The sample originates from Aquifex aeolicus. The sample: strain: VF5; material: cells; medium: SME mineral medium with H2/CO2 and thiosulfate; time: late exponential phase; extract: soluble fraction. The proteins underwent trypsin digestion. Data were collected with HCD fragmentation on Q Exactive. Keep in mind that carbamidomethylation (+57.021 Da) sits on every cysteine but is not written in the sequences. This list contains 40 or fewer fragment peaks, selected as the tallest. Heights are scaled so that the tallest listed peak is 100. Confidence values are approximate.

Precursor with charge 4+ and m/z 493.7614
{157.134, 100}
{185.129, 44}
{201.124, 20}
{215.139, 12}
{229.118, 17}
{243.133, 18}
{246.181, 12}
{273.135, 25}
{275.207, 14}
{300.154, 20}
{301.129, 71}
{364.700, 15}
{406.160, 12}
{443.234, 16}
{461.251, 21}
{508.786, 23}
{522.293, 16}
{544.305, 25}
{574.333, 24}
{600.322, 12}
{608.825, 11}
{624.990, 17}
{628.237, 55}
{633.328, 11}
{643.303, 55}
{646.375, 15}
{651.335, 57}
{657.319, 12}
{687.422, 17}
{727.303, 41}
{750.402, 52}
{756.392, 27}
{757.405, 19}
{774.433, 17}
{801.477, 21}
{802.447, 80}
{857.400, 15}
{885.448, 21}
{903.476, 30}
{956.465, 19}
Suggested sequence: VEREELEALEQELEKK (prob. 99%)
Modified residues: none
Formula: C84H142N22O32
Calculated monoisotopic mass: 1971.0161 Da
Mass error: +0.2 ppm
Share of listed intensity explained: 29%
Bond coverage: 10 of 15
Species: Aquifex aeolicus
Precursor neutral mass: 1971.016 Da
Residues the ladder does not order: R3-E5, E12-E14
Peak annotations: 275.207 y2, 646.375 y5, 774.433 y6, 903.476 y7, 508.786 y8++, 544.305 y9++, 608.825 y10++, 624.990 y15+++, 229.118 b2, 643.303 b5, 756.392 b6, 956.465 b8, 757.405 y6-NH3, 443.234 y7-H2O++, 201.124 a2
Probable co-eluting peptide: HYPDDVVEEFVK, charge 3, m/z 492.91; its peaks: 246.181 y2, 301.129 b2, 522.293 y4, 628.237 b5, 651.335 y5, 727.303 b6, 750.402 y6